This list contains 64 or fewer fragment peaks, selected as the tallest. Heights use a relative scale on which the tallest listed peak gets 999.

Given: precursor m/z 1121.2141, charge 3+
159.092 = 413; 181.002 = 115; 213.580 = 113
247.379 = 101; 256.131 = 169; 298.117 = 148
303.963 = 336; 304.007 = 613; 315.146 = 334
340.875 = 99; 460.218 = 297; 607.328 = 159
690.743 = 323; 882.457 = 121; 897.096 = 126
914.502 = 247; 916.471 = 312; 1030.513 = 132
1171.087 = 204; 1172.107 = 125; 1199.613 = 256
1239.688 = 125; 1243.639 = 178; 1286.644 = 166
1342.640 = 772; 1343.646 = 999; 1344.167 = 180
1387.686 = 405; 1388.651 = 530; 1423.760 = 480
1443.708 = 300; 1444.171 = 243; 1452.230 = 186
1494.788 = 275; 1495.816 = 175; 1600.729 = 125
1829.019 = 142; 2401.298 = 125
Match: SSVWQSDSSGPDTAEPHVAPSPILPSTEDVIR
Certainty: probable
Chemical formula: C145H225N39O53
Intensity explained: 35%
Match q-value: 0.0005
Organism: Bos taurus
Neutral mass: 3360.620 Da
Order not shown by the fragments: S1-W4, P11-E15, P16-V18, P20-S21, P22-L24, P25-R32
Matched peaks:
159.092 = 413 "immonium W"; 181.002 = 115 "none"; 213.580 = 113 "none"
247.379 = 101 "none"; 256.131 = 169 "b3-H2O"; 298.117 = 148 "none"
303.963 = 336 "none"; 304.007 = 613 "none"; 315.146 = 334 "none"
340.875 = 99 "none"; 460.218 = 297 "b4"; 607.328 = 159 "none"
690.743 = 323 "none"; 882.457 = 121 "none"; 897.096 = 126 "none"
914.502 = 247 "y17^2"; 916.471 = 312 "y8"; 1030.513 = 132 "none"
1171.087 = 204 "y22^2"; 1172.107 = 125 "none"; 1199.613 = 256 "y23^2"
1239.688 = 125 "y11"; 1243.639 = 178 "none"; 1286.644 = 166 "y25^2"
1342.640 = 772 "none"; 1343.646 = 999 "none"; 1344.167 = 180 "y26^2"
1387.686 = 405 "y27^2"; 1388.651 = 530 "none"; 1423.760 = 480 "y13"
1443.708 = 300 "none"; 1444.171 = 243 "none"; 1452.230 = 186 "none"
1494.788 = 275 "y14"; 1495.816 = 175 "none"; 1600.729 = 125 "none"
1829.019 = 142 "none"; 2401.298 = 125 "none"

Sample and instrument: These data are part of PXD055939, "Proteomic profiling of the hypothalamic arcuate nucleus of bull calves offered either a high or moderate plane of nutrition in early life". The sample material stems from Bos taurus. Experimental condition: material: hypothalamic arcuate nucleus. The proteins were cleaved with trypsin. MS2 spectra: HCD, acquired on Q Exactive HF.